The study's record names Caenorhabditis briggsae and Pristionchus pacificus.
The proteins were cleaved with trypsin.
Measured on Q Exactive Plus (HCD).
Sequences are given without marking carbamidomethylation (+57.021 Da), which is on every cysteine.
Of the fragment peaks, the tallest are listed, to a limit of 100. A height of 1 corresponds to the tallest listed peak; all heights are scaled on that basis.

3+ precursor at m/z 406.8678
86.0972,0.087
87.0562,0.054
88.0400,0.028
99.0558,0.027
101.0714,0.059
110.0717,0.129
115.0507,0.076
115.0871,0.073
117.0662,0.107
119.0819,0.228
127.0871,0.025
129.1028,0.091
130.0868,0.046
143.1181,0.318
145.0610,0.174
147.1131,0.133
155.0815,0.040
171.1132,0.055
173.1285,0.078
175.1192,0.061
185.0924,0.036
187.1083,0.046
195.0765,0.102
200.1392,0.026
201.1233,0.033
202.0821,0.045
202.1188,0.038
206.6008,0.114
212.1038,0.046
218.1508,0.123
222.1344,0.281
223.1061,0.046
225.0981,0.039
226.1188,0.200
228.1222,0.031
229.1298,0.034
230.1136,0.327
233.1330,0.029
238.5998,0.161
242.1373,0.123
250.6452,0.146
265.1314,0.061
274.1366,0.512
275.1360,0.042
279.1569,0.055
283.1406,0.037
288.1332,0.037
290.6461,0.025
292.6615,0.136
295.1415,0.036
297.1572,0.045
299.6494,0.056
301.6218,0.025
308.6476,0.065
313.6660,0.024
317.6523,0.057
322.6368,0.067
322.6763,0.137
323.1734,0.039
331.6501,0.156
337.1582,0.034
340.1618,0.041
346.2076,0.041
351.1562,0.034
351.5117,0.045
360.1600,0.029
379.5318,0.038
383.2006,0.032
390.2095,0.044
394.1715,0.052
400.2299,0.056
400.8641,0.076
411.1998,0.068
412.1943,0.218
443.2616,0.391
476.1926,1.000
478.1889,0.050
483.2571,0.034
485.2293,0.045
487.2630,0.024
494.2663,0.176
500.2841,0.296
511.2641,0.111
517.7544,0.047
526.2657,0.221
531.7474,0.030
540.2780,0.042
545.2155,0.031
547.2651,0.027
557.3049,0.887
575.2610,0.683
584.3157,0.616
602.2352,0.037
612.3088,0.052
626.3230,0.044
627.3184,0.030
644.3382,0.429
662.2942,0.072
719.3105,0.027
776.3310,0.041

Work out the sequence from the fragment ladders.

At charge 3+, a precursor m/z of 406.8678 gives a neutral mass of 1217.582 Da.

y series (read from the C-terminus; start 19.018, water plus a proton):
y1 147.1131: +128.0953 = K
y2 218.1508: +71.0377 = A
y3 346.2076: +128.0568 = Q
y4 443.2616: +97.0540 = P
y5 500.2841: +57.0225 = G
y6 557.3049: +57.0208 = G
y7 644.3382: +87.0333 = S
Difference between MH+ and the last y ion: 574.25 = an unassigned stretch

b-ion ladder, read starting at the N-terminus, from a single proton (1.007):
b(n) 476.1926: +475.1853 = an unassigned stretch
b(n) 575.2610: +99.0684 = V
b(n) 662.2942: +87.0332 = S
b(n) 719.3105: +57.0163 = G
b(n) 776.3310: +57.0205 = G

So far the sequence reads <475.1853>VSGGPQAK, with masses in place of the unread parts.

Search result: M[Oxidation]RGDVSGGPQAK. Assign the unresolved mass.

The gap of 475.1853 is M[Oxidation]RGD, calculated 475.185.
The whole peptide comes to 1217.582 Da, against 1217.582 measured.

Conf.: 0.99
Annotated peaks: 147.1131 [y1]; 218.1508 [y2]; 346.2076 [y3]; 443.2616 [y4]; 222.1344 [y4^2]; 500.2841 [y5]; 250.6452 [y5^2]; 557.3049 [y6]; 279.1569 [y6^2]; 644.3382 [y7]; 322.6763 [y7^2]; 476.1926 [b4]; 238.5998 [b4^2]; 575.2610 [b5]; 288.1332 [b5^2]; 662.2942 [b6]; 331.6501 [b6^2]; 719.3105 [b7]; 360.1600 [b7^2]; 776.3310 [b8]; 129.1028 [y1-H2O]; 130.0868 [y1-NH3]; 200.1392 [y2-H2O]; 201.1233 [y2-NH3]; 483.2571 [y5-NH3]; 540.2780 [y6-NH3]; 626.3230 [y7-H2O]; 313.6660 [y7-H2O^2]; 412.1943 [b4-CH4SO]; 511.2641 [b5-CH4SO]; 351.1562 [b7-H2O^2]; 547.2651 [a5]; 400.8641 [p-H2O^3]; 87.0562 [internal GG-CO]; 115.0507 [internal GG]; 117.0662 [internal SG-CO]; 127.0871 [internal GP-CO]; 145.0610 [internal SG]; 155.0815 [internal GP]; 187.1083 [internal VS]; 202.0821 [internal SGG]; 212.1038 [internal GGP]; 226.1188 [internal PQ]; 283.1406 [internal GPQ]; 297.1572 [internal PQA]; 340.1618 [internal GGPQ]; 88.0400 [imm. D]; 101.0714 [imm. Q]